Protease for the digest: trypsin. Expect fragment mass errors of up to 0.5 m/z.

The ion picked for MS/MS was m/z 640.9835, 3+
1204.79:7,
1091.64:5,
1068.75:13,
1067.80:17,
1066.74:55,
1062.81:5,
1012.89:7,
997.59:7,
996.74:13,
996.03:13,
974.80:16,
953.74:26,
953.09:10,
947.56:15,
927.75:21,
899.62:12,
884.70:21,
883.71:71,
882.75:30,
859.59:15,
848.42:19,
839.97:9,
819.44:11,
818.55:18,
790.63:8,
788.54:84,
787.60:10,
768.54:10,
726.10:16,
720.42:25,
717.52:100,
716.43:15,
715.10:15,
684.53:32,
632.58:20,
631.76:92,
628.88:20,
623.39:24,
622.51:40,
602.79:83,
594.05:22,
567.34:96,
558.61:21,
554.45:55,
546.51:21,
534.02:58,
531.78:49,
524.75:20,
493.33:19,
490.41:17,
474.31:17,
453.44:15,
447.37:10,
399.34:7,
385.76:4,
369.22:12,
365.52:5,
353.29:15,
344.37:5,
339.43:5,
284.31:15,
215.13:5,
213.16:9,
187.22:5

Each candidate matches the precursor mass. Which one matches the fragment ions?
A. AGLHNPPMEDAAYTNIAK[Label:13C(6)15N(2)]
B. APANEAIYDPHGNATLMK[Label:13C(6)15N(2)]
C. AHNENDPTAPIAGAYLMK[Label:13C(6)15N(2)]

Option: A; peptide: AGLHNPPMEDAAYTNIAK[Label:13C(6)15N(2)].

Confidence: confident, 99%
Peak labels: {"y3": 339.43, "b7++": 344.37, "y4": 453.44, "b9++": 474.31, "b5": 493.33, "b10++": 531.78, "y5": 554.45, "b11++": 567.34, "b12-H2O++": 594.05, "b12++": 602.79, "b13++": 684.53, "y13++": 715.10, "y6": 717.52, "b14-H2O++": 726.10, "y7": 788.54, "a8": 790.63, "b8": 818.55, "b8 isotope": 819.44, "b16++": 848.42, "y8": 859.59, "b17++": 883.71, "b9": 947.56, "b12": 1204.79}